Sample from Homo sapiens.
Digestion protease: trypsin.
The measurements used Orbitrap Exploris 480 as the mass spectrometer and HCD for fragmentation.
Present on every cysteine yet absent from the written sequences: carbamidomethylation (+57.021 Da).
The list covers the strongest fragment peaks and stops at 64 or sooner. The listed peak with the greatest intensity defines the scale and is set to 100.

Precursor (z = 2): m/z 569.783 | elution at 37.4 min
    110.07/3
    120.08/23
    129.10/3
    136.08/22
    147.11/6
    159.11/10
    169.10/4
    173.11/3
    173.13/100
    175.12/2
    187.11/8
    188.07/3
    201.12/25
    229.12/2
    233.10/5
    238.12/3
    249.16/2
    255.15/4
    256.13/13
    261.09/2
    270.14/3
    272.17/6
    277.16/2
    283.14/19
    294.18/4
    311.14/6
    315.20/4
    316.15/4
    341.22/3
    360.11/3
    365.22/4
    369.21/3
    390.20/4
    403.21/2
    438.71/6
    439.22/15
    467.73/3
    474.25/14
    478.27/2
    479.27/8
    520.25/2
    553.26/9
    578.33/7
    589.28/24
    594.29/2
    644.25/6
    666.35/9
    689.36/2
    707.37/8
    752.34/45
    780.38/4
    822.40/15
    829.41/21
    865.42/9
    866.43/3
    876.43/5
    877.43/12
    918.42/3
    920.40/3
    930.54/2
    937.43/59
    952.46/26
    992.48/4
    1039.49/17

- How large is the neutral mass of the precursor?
  By the relation M = (m/z − 1.00728) × 2, M is 1137.551 Da.

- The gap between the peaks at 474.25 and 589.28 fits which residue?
  Taking the difference yields 115.03, in agreement with aspartate (D), residue mass 115.03.

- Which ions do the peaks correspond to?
  175.12 [y1], 272.17 [y2], 403.21 [y3], 474.25 [y4], 589.28 [y5], 752.34 [y6], 865.42 [y7], 952.46 [y8], 1039.49 [y9], 520.25 [y9(2+)], 187.11 [b2], 255.15 [y2-NH3], 467.73 [y8-H2O(2+)], 169.10 [b2-H2O], 256.13 [b3-H2O], 369.21 [b4-H2O], 159.11 [a2], 136.08 [Imm-Y]

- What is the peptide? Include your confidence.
    VSSLYDAMPR 99%

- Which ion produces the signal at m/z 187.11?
  The peak at m/z 187.11 is the ion b2, which here means the first 2 residues (VS), charge 1+.

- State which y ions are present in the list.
  y1, y2, y3, y4, y5, y6, y7, y8 and y9.